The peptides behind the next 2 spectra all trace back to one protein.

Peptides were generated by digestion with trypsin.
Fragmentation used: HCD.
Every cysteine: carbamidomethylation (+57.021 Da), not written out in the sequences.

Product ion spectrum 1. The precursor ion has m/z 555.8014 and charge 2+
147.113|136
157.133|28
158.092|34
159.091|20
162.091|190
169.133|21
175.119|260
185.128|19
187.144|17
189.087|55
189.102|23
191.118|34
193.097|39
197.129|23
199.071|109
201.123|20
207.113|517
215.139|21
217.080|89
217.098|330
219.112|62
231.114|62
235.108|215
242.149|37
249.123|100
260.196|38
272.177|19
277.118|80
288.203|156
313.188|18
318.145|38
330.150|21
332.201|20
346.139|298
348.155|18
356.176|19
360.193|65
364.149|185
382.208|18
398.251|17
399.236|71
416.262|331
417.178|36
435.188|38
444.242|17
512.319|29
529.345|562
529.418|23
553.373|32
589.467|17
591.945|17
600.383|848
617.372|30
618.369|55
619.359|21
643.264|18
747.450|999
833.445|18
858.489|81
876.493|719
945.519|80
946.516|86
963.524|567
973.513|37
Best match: FSEFALQLR
Reliability: almost certain, 99%
Runners-up: none in contention
Ion assignments: y1 = 175.12 | y2 = 288.20 | y3 = 416.26 | y4 = 529.35 | y5 = 600.38 | y6 = 747.45 | y7 = 876.49 | y8 = 963.52 | b2 = 235.11 | b3 = 364.15 | y1-NH3 = 158.09 | y3-H2O = 398.25 | y3-NH3 = 399.24 | y4-NH3 = 512.32 | y7-H2O = 858.49 | y8-H2O = 945.52 | b2-H2O = 217.10 | b3-H2O = 346.14 | a2 = 207.11 | int. AL-CO = 157.13 | int. AL = 185.13 | int. SE-CO = 189.09 | int. FA-CO = 191.12 | int. SE-H2O = 199.07 | int. SE = 217.08 | int. FA = 219.11 | int. LQ = 242.15 | int. EF-CO = 249.12 | int. EF = 277.12 | int. ALQ = 313.19 | int. EFA = 348.16 | int. SEFA = 435.19 | y8-H2O 13C = 946.52

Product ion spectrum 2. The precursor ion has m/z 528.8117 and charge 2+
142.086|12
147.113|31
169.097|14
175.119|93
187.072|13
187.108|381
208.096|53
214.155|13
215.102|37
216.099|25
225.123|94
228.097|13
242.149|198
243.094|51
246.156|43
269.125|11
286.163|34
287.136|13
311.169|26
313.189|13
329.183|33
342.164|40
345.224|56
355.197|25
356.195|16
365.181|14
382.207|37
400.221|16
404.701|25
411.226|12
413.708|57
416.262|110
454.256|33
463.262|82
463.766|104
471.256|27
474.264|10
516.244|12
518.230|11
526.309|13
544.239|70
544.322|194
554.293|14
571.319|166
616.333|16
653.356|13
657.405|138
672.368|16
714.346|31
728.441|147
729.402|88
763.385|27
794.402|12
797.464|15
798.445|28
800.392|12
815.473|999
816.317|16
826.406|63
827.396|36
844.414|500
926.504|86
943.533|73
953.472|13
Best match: IQSAIQAVAR
Reliability: almost certain, 99%
Runners-up: none in contention
Ion assignments: y1 = 175.12 | y2 = 246.16 | y3 = 345.22 | y4 = 416.26 | y5 = 544.32 | y6 = 657.41 | y7 = 728.44 | y8 = 815.47 | y9 = 943.53 | b2 = 242.15 | b3 = 329.18 | b4 = 400.22 | y8-H2O = 797.46 | y8-NH3 = 798.45 | y9-NH3 = 926.50 | y9-H2O 2+ = 463.26 | b2-NH3 = 225.12 | b3-H2O = 311.17 | b4-H2O = 382.21 | a2 = 214.16 | int. QS = 216.10 | int. QSA-H2O = 269.13 | int. QSA = 287.14 | int. AIQ = 313.19

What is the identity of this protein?
Small ribosomal subunit protein uS4A (rpsD1, Q6MJ35, Bdellovibrio bacteriovorus).

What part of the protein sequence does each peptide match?
FSEFALQLR (50-58), IQSAIQAVAR (157-166).

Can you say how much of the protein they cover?
The protein has 208 residues and they cover 19 of them (9%).